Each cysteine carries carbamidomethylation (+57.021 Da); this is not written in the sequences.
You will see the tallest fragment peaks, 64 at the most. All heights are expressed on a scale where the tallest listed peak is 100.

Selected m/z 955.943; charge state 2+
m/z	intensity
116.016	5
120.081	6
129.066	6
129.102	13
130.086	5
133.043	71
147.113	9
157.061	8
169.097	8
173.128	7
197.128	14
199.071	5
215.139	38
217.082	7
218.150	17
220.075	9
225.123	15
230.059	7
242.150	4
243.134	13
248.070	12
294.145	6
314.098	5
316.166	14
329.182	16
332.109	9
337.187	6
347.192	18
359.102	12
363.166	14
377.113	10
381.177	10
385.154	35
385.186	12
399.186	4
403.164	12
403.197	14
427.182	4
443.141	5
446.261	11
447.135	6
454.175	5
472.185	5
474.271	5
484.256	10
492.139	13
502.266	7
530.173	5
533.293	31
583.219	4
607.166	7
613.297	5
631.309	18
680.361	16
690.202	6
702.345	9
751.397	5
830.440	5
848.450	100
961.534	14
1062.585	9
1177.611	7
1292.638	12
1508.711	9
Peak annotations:
147.11 y1
218.15 y2
347.19 y3
446.26 y4
533.29 y5
680.36 y6
751.40 y7
848.45 y8
961.53 y9
1062.59 y10
1177.61 y11
1292.64 y12
1508.71 y14
243.13 b2
403.16 b3
129.10 y1-H2O
130.09 y1-NH3
329.18 y3-H2O
830.44 y8-H2O
225.12 b2-H2O
385.15 b3-H2O
472.19 b4-H2O
215.14 a2
169.10 int. PA
199.07 int. SE-H2O
217.08 int. SE
220.08 int. CS-CO
230.06 int. CS-H2O
248.07 int. CS
314.10 int. SED-H2O
316.17 int. PAF
332.11 int. SED
359.10 int. CSE-H2O
377.11 int. CSE
403.20 int. PAFS
447.14 int. SEDD
492.14 int. CSED
502.27 int. PAFSV
631.31 int. PAFSVE
120.08 imm F
133.04 imm C(cam)
Possible identities:
1) ELCSEDDTLPAFSVEAK: 99%
Mods: only the fixed ones
Chemical formula: C81H127N19O32S
Monoisotopic mass: 1909.8615 Da
Cleavages seen: 14 of 16
Organism: Homo sapiens
Precursor neutral mass: 1909.871 Da
Order not fixed by the main ion series: E1-L2, S4-E5

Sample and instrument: The sample was taken from Homo sapiens. Experimental condition: clinical group: histologically normal; time: adult; material: rectum; extract: basic reversed-phase peptide fractionation; method: basic reversed-phase fractionation, LTQ Orbitrap Elite; fraction: 24. MS2 fragmentation method: HCD.